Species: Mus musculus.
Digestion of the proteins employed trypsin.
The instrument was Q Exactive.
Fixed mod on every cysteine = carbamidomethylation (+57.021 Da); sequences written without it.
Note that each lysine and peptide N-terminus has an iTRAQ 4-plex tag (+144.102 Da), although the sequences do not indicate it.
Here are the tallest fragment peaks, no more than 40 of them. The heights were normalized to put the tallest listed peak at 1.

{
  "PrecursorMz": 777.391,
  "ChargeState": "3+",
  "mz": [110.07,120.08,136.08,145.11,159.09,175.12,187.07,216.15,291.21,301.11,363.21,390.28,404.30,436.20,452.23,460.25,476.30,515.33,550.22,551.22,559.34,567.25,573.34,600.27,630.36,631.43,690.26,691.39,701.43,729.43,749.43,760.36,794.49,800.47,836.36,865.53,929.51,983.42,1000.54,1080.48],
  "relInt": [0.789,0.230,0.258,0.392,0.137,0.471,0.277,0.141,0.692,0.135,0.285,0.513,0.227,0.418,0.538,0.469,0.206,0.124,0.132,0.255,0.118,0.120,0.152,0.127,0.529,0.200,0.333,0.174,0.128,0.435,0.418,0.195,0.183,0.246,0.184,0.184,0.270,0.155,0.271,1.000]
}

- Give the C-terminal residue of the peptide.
  R, arginine.

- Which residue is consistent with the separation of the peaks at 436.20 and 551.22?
  A residue mass of 115.03, that of aspartate (D), matches the observed gap of 115.02.

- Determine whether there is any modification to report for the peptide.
  No, nothing to report.

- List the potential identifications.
  ISDLGVAEALHPFAVDDTCR [99%]

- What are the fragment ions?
  y1 at 175.12, y3 at 436.20, y4 at 551.22, y7 at 836.36, y8 at 983.42, y9 at 1080.48, b3 at 460.25, b4 at 573.34, b5 at 630.36, b6 at 729.43, b7 at 800.47, b8 at 929.51, b9 at 1000.54, y10-H2O^2 at 600.27, a6 at 701.43, imm. H at 110.07, imm. F at 120.08, whole tag at 145.11